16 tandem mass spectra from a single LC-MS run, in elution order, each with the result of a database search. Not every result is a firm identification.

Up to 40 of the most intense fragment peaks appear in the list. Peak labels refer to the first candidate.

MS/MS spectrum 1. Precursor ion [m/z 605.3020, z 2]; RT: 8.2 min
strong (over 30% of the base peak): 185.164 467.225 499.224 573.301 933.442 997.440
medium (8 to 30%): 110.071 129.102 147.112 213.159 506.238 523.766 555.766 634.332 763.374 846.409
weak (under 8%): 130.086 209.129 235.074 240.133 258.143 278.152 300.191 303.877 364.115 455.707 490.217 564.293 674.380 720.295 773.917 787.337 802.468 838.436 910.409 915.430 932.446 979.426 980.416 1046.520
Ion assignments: 185.164 [a2], 933.442 [y9-CH4SO], 997.440 [y9], 499.224 [y9^2], 573.301 [precursor-CH4SO^2], 467.225 [y9-CH4SO^2], 213.159 [b2], 555.766 [y10^2], 506.238 [y5], 763.374 [y7], 129.102 [y1-H2O], 147.112 [y1], 634.332 [y6], 523.766 [y10-CH4SO^2], 846.409 [y8-CH4SO], 979.426 [y9-H2O], 910.409 [y8], 932.446 [b9], 130.086 [y1-NH3], 455.707 [y8^2], 278.152 [y2], 364.115 [int SM[Oxidation]E], 490.217 [y9-H2O^2], 300.191 [b3], 240.133 [int EK-H2O], 235.074 [int SM[Oxidation]], 1046.520 [y10-CH4SO], 980.416 [y9-NH3], 915.430 [b9-NH3], 258.143 [int EK]
Best candidate: VISM[Oxidation]EKGGNMK, very high

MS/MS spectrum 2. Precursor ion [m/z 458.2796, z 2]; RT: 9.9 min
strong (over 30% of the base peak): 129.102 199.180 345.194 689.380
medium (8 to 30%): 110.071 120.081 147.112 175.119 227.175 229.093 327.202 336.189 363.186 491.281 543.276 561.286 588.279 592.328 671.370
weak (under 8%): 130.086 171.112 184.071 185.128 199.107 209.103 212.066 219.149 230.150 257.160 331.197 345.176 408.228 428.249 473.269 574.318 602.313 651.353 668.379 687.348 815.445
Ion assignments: 689.380 [y6], 199.180 [a2], 345.194 [y6^2], 129.102 [y1-H2O], 592.328 [y5], 543.276 [int PTKTD], 491.281 [y4], 671.370 [y6-H2O], 147.112 [y1], 363.186 [y3], 336.189 [y6-H2O^2], 227.175 [b2], 327.202 [int PTK], 428.249 [int PTKT], 130.086 [y1-NH3], 199.107 [int PT], 574.318 [y5-H2O], 230.150 [int TK], 171.112 [int PT-CO], 331.197 [int TKT], 473.269 [y4-H2O], 345.176 [y3-H2O]
Best candidate: LIPTKTDK, very high

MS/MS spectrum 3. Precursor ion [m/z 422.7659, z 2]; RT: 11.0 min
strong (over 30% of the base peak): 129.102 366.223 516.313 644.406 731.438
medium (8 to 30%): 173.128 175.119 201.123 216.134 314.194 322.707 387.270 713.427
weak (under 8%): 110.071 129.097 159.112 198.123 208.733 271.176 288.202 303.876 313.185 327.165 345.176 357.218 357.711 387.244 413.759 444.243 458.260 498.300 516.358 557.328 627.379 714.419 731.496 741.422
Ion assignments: 731.438 [y6], 516.313 [y4], 644.406 [y5], 366.223 [y6^2], 322.707 [y5^2], 387.270 [y3], 216.134 [int SK], 175.119 [y1], 173.128 [a2], 314.194 [y5-NH3^2], 713.427 [y6-H2O], 201.123 [b2], 357.218 [y6-H2O^2], 288.202 [y2], 498.300 [y4-H2O], 714.419 [y6-NH3], 271.176 [y2-NH3], 198.123 [int SK-H2O], 413.759 [precursor-H2O^2], 357.711 [y6-NH3^2], 458.260 [b4], 345.176 [int SKE], 627.379 [y5-NH3], 444.243 [int SKEV], 557.328 [b5], 327.165 [int SKE-H2O]
Best candidate: ISKEVIR, very high

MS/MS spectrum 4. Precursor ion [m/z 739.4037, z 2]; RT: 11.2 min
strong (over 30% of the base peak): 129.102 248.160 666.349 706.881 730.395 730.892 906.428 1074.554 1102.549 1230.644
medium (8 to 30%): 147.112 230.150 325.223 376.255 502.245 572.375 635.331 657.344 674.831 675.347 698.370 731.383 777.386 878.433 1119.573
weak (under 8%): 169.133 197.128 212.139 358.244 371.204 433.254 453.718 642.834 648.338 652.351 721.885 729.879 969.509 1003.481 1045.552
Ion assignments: 1102.549 [b9], 129.102 [y1-H2O], 906.428 [b7], 1230.644 [b10], 1074.554 [a9], 666.349 [b11^2], 248.160 [y2], 730.892 [precursor-NH3^2], 730.395 [precursor-H2O^2], 376.255 [y3], 572.375 [y5], 230.150 [y2-H2O], 878.433 [a7], 502.245 [b8^2], 777.386 [b6], 657.344 [b11-H2O^2], 325.223 [int PVK], 147.112 [y1], 358.244 [y3-H2O], 1003.481 [b8], 453.718 [b7^2], 169.133 [int PV-CO], 1045.552 [y9], 433.254 [b3], 197.128 [int PV]
Best candidate: LYRETNEPVKTK, very high

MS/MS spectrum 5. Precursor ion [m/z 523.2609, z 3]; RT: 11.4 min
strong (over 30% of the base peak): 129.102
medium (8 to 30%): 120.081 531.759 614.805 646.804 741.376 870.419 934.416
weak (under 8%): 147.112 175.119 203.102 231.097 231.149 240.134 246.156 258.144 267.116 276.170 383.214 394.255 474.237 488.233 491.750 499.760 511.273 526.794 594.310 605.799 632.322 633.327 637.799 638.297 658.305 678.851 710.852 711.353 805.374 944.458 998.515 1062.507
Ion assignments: 120.081 [immonium F], 646.804 [y10^2], 614.805 [y10-CH4SO^2], 870.419 [y7-CH4SO], 531.759 [y8^2], 741.376 [y6-CH4SO], 934.416 [y7], 511.273 [y4], 383.214 [y3], 276.170 [b2], 805.374 [y6], 246.156 [y2], 175.119 [y1], 499.760 [y8-CH4SO^2], 594.310 [y5-CH4SO], 488.233 [int TEKE], 474.237 [y11^3], 658.305 [y5], 998.515 [y8-CH4SO], 711.353 [y11^2 iso1], 638.297 [y10-NH3^2], 637.799 [y10-H2O^2], 678.851 [y11-CH4SO^2], 1062.507 [y8], 710.852 [y11^2]
Best candidate: FKTEKEFM[Oxidation]QHAR, very high

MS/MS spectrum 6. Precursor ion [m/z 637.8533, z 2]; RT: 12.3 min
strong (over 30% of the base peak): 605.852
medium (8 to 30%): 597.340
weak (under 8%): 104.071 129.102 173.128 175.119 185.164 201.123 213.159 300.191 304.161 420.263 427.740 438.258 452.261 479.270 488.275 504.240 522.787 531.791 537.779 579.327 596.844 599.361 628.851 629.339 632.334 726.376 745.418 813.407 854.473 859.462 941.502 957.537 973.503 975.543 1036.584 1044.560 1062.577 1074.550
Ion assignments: 605.852 [precursor-CH4SO^2], 629.339 [precursor-NH3^2], 628.851 [precursor-H2O^2], 175.119 [y1], 420.263 [y7-CH4SO^2], 452.261 [y7^2], 1036.584 [b10-CH4SO]
Best candidate: KAGDRVM[Oxidation]VLNR, low

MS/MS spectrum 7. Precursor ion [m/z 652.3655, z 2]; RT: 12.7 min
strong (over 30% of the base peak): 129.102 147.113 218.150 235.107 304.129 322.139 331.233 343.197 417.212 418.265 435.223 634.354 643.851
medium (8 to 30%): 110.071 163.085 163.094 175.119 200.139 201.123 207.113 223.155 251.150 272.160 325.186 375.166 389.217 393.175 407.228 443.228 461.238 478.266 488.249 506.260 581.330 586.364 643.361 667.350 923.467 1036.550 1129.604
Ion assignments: 643.851 [precursor-NH3^2], 1036.550 [y9-NH3], 251.150 [b2], 175.119 [y1], 223.155 [a2], 110.071 [immonium H], 923.467 [y8-NH3], 1129.604 [b10], 643.361 [precursor-H2O^2]
Best candidate: HLLSPQRAPER, low

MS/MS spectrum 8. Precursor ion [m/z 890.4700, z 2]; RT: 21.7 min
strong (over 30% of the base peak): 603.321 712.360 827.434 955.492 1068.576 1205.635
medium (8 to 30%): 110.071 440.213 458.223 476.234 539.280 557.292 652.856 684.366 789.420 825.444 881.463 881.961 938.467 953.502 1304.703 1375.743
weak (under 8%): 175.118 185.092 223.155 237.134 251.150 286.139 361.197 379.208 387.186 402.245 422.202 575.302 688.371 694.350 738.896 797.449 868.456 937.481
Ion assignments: 1205.635 [y10], 827.434 [y7], 955.492 [y8], 1068.576 [y9], 712.360 [b7], 603.321 [y10^2], 953.502 [b9], 825.444 [b8], 1304.703 [y11], 938.467 [y8-NH3], 458.223 [b5-H2O], 881.961 [precursor-NH3^2], 684.366 [a7], 557.292 [b6-H2O], 789.420 [y14^2], 476.234 [b5], 1375.743 [y12], 881.463 [precursor-H2O^2], 652.856 [y11^2], 110.071 [immonium H], 251.150 [int HI], 694.350 [b7-H2O], 937.481 [y8-H2O], 575.302 [b6], 175.118 [y1], 387.186 [b4-H2O], 402.245 [y3], 738.896 [y13^2], 286.139 [b3-H2O], 185.092 [b2-H2O], 223.155 [int HI-CO], 797.449 [a8], 379.208 [int HIQ], 688.371 [y12^2], 237.134 [int VH]
Best candidate: TTTTAVHIQPAQEQVR, very high

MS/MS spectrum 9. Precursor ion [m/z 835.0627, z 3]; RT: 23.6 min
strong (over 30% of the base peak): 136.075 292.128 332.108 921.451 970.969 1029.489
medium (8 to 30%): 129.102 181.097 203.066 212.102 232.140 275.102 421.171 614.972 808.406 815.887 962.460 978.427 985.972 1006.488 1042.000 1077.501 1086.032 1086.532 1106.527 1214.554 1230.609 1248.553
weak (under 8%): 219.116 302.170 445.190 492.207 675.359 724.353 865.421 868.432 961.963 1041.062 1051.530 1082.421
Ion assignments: 921.451 [y9-H2O], 970.969 [y19^2], 136.075 [immonium Y], 292.128 [b2], 129.102 [y1-H2O], 962.460 [y19-NH3^2], 1006.488 [y20^2], 1106.527 [y22^2], 421.171 [b3], 815.887 [y16^2], 1230.609 [y12], 1042.000 [y21^2], 212.102 [int PN], 275.102 [b2-NH3], 865.421 [y17^2], 492.207 [b4], 961.963 [y19-H2O^2], 868.432 [y8]
Best candidate: YQEAAPNVANNTGPHAASC[Carbamidomethyl]FGAKK, high

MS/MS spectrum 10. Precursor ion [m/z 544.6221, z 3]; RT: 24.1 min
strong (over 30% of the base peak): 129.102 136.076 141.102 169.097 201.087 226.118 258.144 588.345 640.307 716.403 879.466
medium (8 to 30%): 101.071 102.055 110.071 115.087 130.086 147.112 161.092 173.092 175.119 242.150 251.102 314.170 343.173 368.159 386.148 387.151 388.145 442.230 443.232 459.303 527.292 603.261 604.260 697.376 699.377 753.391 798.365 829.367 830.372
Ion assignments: 136.076 [immonium Y], 879.466 [y7], 588.345 [y5], 716.403 [y6], 640.307 [b6], 753.391 [b7], 175.119 [y1], 459.303 [y4], 101.071 [immonium Q], 699.377 [y6-NH3], 102.055 [immonium E], 368.159 [int GFY]
Best candidate: SGKGFYIYQEGVKR, high

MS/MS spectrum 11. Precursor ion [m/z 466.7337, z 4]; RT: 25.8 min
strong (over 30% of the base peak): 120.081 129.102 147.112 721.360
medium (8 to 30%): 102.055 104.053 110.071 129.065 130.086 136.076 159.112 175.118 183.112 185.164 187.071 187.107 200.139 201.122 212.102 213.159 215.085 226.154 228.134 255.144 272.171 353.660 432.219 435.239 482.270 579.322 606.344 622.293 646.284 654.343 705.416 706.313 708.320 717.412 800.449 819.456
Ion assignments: 129.102 [y1-H2O], 147.112 [y1], 104.053 [immonium M], 130.086 [y1-NH3], 102.055 [immonium E], 646.284 [b6], 708.320 [y6]
Best candidate: VKGDMDVSVPKVEGEM[Oxidation]K, high

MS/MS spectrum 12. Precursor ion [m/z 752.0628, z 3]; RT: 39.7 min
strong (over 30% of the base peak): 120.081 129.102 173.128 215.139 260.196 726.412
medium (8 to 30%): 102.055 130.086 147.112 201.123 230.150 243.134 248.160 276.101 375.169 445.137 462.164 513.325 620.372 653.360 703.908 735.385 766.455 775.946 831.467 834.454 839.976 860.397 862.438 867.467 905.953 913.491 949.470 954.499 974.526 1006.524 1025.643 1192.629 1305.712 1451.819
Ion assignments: 726.412 [y13^2], 129.102 [y1-H2O], 260.196 [y2], 215.139 [a2], 513.325 [y9^2], 1451.819 [y13], 243.134 [b2], 147.112 [y1], 775.946 [y14^2], 620.372 [y11^2], 1006.524 [y18^2], 276.101 [int M[Oxidation]Q], 1025.643 [y9], 462.164 [int GEM[Oxidation]Q], 102.055 [immonium E], 839.976 [y15^2], 831.467 [y15-NH3^2], 913.491 [y16^2], 375.169 [int M[Oxidation]QV], 974.526 [y18-CH4SO^2], 130.086 [y1-NH3]
Best candidate: IEGEM[Oxidation]QVPDVDIRGPKVDIK, high

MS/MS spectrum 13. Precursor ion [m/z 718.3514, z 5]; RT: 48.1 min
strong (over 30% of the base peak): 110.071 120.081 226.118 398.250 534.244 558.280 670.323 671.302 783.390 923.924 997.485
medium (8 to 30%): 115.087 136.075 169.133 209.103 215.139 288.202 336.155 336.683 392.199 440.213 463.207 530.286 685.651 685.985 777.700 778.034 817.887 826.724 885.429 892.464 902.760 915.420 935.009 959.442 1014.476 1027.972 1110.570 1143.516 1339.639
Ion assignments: 558.280 [b4], 783.390 [b6], 670.323 [y11^2], 997.485 [b8], 671.302 [y5], 923.924 [y16^2], 398.250 [b3], 110.071 [immonium H], 120.081 [immonium F], 534.244 [y4], 226.118 [int PQ], 685.985 [y18^3 iso1], 1339.639 [y11], 778.034 [y20^3 iso1], 136.075 [immonium Y], 959.442 [y17^2], 336.155 [y5^2], 902.760 [y23^3], 826.724 [y21^3], 209.103 [int HA], 1143.516 [y9], 1110.570 [b9], 392.199 [b6^2], 685.651 [y18^3], 817.887 [y14^2], 1027.972 [y18^2], 915.420 [y16-NH3^2], 440.213 [int PQVD], 885.429 [y7], 777.700 [y20^3], 530.286 [a4], 463.207 [y3], 215.139 [int TL], 1014.476 [y8]
Best candidate: RLQC[Carbamidomethyl]PQVDLFYLHAPDHGTPVEETLHAC[Carbamidomethyl]QR, very high

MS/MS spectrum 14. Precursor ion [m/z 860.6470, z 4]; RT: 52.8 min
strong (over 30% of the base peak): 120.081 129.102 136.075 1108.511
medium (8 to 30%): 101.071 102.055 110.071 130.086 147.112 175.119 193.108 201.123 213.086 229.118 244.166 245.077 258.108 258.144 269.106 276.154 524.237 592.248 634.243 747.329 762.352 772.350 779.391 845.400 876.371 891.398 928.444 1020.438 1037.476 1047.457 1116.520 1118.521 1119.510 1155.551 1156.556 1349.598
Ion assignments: 129.102 [y1-H2O], 1108.511 [y9], 120.081 [immonium F], 110.071 [immonium H], 147.112 [y1], 747.329 [b6], 102.055 [immonium E], 1037.476 [y8], 876.371 [b7], 269.106 [b2], 891.398 [y7-NH3], 101.071 [immonium Q], 634.243 [b5], 130.086 [y1-NH3], 258.144 [y2-H2O], 1118.521 [y19^2], 276.154 [y2], 779.391 [y6]
Best candidate: HMM[Oxidation]AFIEQEANEKAEEIDAKAEEEFNIEK, high

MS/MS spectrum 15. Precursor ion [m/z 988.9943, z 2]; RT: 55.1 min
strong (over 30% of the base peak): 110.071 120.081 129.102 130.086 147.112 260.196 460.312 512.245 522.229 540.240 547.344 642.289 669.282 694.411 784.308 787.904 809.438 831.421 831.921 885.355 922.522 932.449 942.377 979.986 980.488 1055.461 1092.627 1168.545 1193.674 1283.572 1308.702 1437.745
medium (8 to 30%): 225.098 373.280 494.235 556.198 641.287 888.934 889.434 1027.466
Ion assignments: 1055.461 [b10], 1308.702 [y12], 694.411 [y6], 260.196 [y2], 1437.745 [y13], 669.282 [b6], 512.245 [a5], 1283.572 [b12], 784.308 [b7], 147.112 [y1], 922.522 [y8], 540.240 [b5], 642.289 [b12^2], 1092.627 [y10], 980.488 [precursor-NH3^2], 942.377 [b9], 1193.674 [y11], 787.904 [y14^2], 120.081 [immonium F], 809.438 [y7], 129.102 [y1-H2O], 547.344 [y5], 1168.545 [b11], 110.071 [immonium H], 831.921 [y15^2 iso1], 460.312 [y4], 979.986 [precursor-H2O^2], 831.421 [y15^2], 130.086 [y1-NH3], 932.449 [y17^2], 885.355 [b8], 522.229 [b5-H2O], 225.098 [int SH], 373.280 [y3], 889.434 [y16^2 iso1], 641.287 [a6], 1027.466 [a10], 888.934 [y16^2]
Best candidate: ISDSHEDTGILDFSSLLK, very high

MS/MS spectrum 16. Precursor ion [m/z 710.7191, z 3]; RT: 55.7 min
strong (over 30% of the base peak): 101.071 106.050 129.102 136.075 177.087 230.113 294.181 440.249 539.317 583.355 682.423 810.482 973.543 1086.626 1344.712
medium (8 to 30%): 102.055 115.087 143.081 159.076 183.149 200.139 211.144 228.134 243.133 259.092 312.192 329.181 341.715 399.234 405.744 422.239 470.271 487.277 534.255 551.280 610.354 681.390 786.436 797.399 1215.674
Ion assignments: 136.075 [immonium Y], 973.543 [b9], 810.482 [b8], 682.423 [b7], 177.087 [y2], 1344.712 [b12], 440.249 [int PLTQ], 583.355 [b6], 106.050 [y1], 294.181 [int PLT-H2O], 539.317 [int PLTQV], 230.113 [y3-H2O], 101.071 [immonium Q], 1086.626 [b10], 228.134 [int VQ], 143.081 [int AA], 610.354 [int PLTQVA], 312.192 [int PLT], 115.087 [int AA-CO], 200.139 [b2], 1215.674 [b11], 243.133 [int LE], 159.076 [y2-H2O], 259.092 [int EE], 399.234 [b4], 183.149 [int PL-CO], 211.144 [int PL], 487.277 [b9^2], 405.744 [b8^2], 329.181 [y4-H2O], 470.271 [b5], 341.715 [b7^2], 102.055 [immonium E], 534.255 [int QYLE], 786.436 [y8]
Best candidate: AKAQALVQYLEEPLTQVAAS, very high

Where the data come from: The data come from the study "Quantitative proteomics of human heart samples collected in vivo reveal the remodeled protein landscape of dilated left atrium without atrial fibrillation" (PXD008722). The origin of the sample is Homo sapiens. Sample conditions: material: right atrium biopsy; clinical group: mitral valve regurgitation; fraction: 12. Digestion enzyme: trypsin. How were the spectra acquired? On Q Exactive, using HCD.